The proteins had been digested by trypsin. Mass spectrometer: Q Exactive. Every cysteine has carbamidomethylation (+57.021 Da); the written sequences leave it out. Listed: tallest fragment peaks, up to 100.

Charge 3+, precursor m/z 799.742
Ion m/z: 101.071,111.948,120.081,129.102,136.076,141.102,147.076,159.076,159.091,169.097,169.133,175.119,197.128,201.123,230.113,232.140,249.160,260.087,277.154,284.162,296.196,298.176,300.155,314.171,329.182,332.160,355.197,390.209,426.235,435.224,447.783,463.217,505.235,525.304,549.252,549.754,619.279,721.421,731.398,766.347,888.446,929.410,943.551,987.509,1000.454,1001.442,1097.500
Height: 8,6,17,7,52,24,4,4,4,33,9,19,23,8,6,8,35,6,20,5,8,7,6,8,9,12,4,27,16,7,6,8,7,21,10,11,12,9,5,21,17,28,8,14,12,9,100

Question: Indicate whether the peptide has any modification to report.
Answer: No, none.

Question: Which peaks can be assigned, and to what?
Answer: 175.12 -> y1, 390.21 -> y3, 505.24 -> y4, 619.28 -> y5, 766.35 -> y6, 929.41 -> y7, 1000.45 -> y8, 1097.50 -> y9, 549.25 -> y9^2+, 277.15 -> b2, 463.22 -> b4, 888.45 -> b9, 987.51 -> b10, 249.16 -> a2, 435.22 -> a4, 141.10 -> internal PA-CO, 159.08 -> internal TG, 169.10 -> internal PA, 169.13 -> internal PV-CO, 197.13 -> internal PV, 201.12 -> internal VT, 230.11 -> internal TGA, 298.18 -> internal PVT, 300.16 -> internal LGE, 329.18 -> internal VTGA, 332.16 -> internal PAY, 355.20 -> internal PVTG, 426.24 -> internal PVTGA, 525.30 -> internal PVTGAV, 101.07 -> Imm-Q, 120.08 -> Imm-F, 136.08 -> Imm-Y, 549.75 -> y9^2+ iso1

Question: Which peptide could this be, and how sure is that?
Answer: YLGEPVTGAVITVPAYFNDSQR (99%)

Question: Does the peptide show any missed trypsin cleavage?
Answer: No missed sites.

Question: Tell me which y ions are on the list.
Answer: y1, y3, y4, y5, y6, y7, y8 and y9.

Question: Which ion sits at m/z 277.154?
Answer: m/z 277.154: b2, the first 2 residues (YL), charge 1+.